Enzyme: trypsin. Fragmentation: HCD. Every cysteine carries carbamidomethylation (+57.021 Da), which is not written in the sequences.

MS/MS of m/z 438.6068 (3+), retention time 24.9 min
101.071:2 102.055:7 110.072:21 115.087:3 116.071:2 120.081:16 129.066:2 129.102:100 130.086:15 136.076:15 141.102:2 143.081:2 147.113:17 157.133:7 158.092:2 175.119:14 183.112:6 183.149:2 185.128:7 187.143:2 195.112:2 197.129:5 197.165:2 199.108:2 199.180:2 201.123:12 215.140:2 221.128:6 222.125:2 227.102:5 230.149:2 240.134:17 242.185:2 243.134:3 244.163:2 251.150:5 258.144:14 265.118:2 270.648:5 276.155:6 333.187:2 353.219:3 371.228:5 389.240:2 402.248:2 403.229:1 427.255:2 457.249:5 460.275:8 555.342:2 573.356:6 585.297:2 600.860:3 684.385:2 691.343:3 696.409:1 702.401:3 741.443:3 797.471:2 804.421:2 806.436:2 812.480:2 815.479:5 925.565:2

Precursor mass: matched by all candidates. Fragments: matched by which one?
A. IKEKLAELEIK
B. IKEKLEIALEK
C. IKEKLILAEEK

The peptide is IKEKLEIALEK (B). Matching the b and y ions to the spectrum gives 9 for A, 12 for B and 7 for C.

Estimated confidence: 99%
Matched peaks: y1 +K at 147.113, y2 +E at 276.155, y3 +L at 389.240, y4 +A at 460.275, y5 +I at 573.356, y6 +E at 702.401, y7 +L at 815.479, y10^2 +KEK at 600.860, b2 +IK at 242.185, b3 +E at 371.228, b6 +KLE at 741.443, b8 +IA at 925.565, y1-18 at 129.102, y1-17 at 130.086, y2-18 at 258.144, y4-17^2 at 222.125, y5-18 at 555.342, y6-18 at 684.385, y7-18 at 797.471, b3-18 at 353.219, int LEIA at 427.255, imm. E at 102.055